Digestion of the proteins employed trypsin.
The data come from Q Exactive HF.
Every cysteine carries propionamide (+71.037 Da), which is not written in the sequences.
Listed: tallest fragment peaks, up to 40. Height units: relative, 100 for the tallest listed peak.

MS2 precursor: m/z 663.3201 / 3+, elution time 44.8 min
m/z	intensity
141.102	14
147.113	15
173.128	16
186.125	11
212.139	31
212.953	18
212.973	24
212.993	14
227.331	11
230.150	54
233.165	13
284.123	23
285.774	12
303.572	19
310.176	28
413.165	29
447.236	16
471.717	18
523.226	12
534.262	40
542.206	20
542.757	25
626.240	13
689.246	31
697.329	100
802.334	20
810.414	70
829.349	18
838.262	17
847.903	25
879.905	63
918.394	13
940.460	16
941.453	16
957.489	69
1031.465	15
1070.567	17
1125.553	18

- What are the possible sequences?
  TKPADEEM[Oxidation]LFIYSHYK
Probability: 99%

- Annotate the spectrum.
  697.329 y5+ | 810.414 y6+ | 957.489 y7+ | 879.905 y14++ | 230.150 b2+ | 534.262 y4+ | 212.139 b2-H2O+ | 689.246 internal-PADEEM[Oxidation] | 413.165 internal-PADE | 310.176 y2+ | 847.903 y14-CH4SO++ | 284.123 internal-PAD | 542.206 internal-PADEE | 1070.567 y8+ | 447.236 y3+ | 940.460 y7-NH3+ | 147.113 y1+ | 1031.465 b9+ | 918.394 b8+

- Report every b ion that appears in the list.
  b2, b8 and b9.

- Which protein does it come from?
  Acyl-CoA-binding protein (DBI, P07107), residues 18 to 33.

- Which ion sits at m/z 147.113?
  The identity of the m/z 147.113 peak is y1+: the last residue (K), charge 1+.

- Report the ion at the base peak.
  m/z: 697.329 | Ion: y5+ | Description: the last 5 residues (YSHYK), charge 1+